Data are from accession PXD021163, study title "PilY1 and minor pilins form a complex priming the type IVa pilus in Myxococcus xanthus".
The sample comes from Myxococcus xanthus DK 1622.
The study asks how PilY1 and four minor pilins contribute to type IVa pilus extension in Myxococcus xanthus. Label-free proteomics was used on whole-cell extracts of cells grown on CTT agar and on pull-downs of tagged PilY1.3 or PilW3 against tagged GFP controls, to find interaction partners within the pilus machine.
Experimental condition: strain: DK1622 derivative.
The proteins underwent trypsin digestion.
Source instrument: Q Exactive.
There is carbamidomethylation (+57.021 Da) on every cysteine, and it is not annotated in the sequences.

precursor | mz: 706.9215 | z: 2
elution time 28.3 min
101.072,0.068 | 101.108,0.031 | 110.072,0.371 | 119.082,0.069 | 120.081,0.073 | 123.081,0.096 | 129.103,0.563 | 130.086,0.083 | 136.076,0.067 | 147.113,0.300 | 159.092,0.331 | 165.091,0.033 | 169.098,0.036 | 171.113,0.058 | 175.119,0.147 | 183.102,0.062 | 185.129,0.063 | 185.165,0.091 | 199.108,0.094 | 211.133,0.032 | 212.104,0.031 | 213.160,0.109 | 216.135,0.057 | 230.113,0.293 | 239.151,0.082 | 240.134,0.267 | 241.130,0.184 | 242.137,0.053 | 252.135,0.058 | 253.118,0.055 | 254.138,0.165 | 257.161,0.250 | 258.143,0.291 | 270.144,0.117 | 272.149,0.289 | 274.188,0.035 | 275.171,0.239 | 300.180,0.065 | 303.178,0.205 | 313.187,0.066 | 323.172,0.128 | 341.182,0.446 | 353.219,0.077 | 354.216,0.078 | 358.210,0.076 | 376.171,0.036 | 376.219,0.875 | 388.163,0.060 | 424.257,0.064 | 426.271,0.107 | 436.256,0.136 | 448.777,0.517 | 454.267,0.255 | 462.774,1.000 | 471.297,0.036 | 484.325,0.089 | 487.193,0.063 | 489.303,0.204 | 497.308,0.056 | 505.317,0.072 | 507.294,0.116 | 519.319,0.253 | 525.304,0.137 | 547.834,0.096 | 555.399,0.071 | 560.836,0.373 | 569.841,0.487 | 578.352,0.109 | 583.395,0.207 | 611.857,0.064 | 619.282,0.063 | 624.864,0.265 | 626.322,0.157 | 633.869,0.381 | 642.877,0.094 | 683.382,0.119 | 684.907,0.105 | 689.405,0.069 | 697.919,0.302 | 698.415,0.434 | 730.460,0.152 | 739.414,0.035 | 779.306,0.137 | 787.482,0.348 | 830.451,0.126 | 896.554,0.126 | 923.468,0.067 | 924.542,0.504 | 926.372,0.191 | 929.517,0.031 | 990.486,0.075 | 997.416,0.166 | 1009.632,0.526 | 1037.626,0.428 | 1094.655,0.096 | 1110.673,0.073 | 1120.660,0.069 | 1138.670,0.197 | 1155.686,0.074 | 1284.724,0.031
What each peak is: 147.113: y(1) +K, 275.171: y(2) +Q, 376.219: y(3) +T, 489.303: y(4) +I, 683.382: y(6) +GH, 830.451: y(7) +F, 929.517: y(8) +V, 1155.686: y(10) +LL, 578.352: y(10)^2, 484.325: b(4), 583.395: b(5) +V, 730.460: b(6) +F, 787.482: b(7) +G, 924.542: b(8) +H, 462.774: b(8)^2, 1037.626: b(9) +I, 519.319: b(9)^2, 1138.670: b(10) +T, 569.841: b(10)^2, 633.869: b(11)^2 +Q, 129.103: y(1)-18, 130.086: y(1)-17, 257.161: y(2)-18, 258.143: y(2)-17, 358.210: y(3)-18, 471.297: y(4)-18, 241.130: b(2)-17, 354.216: b(3)-17, 1120.660: b(10)-18, 560.836: b(10)-18^2, 624.864: b(11)-18^2, 555.399: a(5), 1009.632: a(9), 1110.673: a(10), 697.919: p-18^2, 698.415: p-17^2, 185.165: internal LV-28, 212.104: internal TQ-18, 213.160: internal LV, 230.113: internal TQ, 101.072: immonium Q, 101.108: immonium K, 110.072: immonium H, 120.081: immonium F
Sequence: TRLLVFGHITQK
Assignment confidence: firm
Mods: none; Chemical formula: C65H109N19O16; Calculated mass: 1411.8300 Da; Precursor error: -1.1 ppm; From protein: Porin (MXAN_5855, Q1D031); Location: 85-96; Organism: Myxococcus xanthus